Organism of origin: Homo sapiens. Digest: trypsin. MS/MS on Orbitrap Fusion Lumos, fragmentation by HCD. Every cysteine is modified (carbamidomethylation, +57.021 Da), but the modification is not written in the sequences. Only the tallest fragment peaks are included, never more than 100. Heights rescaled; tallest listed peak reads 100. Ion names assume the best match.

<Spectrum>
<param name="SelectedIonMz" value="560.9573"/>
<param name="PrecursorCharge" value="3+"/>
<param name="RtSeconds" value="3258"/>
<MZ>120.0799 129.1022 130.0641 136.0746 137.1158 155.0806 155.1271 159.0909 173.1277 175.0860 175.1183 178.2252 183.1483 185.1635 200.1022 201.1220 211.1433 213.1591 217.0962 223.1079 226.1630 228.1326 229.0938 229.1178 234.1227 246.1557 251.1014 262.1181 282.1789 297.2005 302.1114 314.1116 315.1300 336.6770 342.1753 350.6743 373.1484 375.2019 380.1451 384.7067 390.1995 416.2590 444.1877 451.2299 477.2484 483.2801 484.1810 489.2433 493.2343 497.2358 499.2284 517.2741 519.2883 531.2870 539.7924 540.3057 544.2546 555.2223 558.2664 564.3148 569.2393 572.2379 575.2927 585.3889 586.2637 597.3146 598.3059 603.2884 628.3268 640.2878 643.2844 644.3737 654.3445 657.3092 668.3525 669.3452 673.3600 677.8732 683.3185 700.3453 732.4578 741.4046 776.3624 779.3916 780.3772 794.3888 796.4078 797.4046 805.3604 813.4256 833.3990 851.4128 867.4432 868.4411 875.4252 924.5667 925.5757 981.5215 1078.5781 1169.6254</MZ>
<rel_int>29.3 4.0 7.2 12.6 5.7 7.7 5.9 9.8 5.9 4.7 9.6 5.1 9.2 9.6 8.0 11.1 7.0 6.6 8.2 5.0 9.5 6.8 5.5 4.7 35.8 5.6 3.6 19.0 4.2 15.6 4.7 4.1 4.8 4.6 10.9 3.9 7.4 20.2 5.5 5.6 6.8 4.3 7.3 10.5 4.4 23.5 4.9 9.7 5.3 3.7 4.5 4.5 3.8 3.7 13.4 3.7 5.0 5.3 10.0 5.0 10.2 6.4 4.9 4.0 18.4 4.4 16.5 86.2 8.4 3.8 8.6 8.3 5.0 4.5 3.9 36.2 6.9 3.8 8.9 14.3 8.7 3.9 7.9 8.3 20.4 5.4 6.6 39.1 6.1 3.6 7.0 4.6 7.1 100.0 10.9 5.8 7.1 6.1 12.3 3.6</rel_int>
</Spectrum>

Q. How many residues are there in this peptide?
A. 15 residues in total.

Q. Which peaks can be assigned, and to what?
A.
y1 +K(+8)	155.1271
y2 +A	226.1630
y3 +A	297.2005
y4 +W	483.2801
y5 +D	598.3059
y6 +A	669.3452
y7 +Q	797.4046
y8 +A	868.4411
y9 +L	981.5215
y10 +P	1078.5781
y10++	539.7924
b2 +NF	262.1181
b3 +I	375.2019
b4 +N	489.2433
b5 +N	603.2884
b6 +P	700.3453
b7 +L	813.4256
y1-H2O	137.1158
y7-H2O	779.3916
y7-NH3	780.3772
y7-H2O++	390.1995
y8-NH3	851.4128
b5-NH3	586.2637
b6-NH3	683.3185
b8-NH3	867.4432
a2	234.1227
a5	575.2927
int(PL-CO)	183.1483
int(AQ)	200.1022
int(PL)	211.1433
int(IN)	228.1326
int(NN)	229.0938
int(PLA)	282.1789
int(DW)	302.1114
int(QAD)	315.1300
int(INN)	342.1753
int(ADW)	373.1484
int(ADWA)	444.1877
imm F	120.0799
imm W	159.0909

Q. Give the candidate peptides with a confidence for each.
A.
#1 NFINNPLAQADWAAK(+8) (prob. 99%)

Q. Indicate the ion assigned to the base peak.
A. The annotation at m/z 868.4411 is y8, which stands for the last 8 residues (AQADWAAK), charge 1+.

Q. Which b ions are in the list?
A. b2, b3, b4, b5, b6 and b7.

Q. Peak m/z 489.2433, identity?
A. m/z 489.2433 represents b4, namely the first 4 residues (NFIN), charge 1+.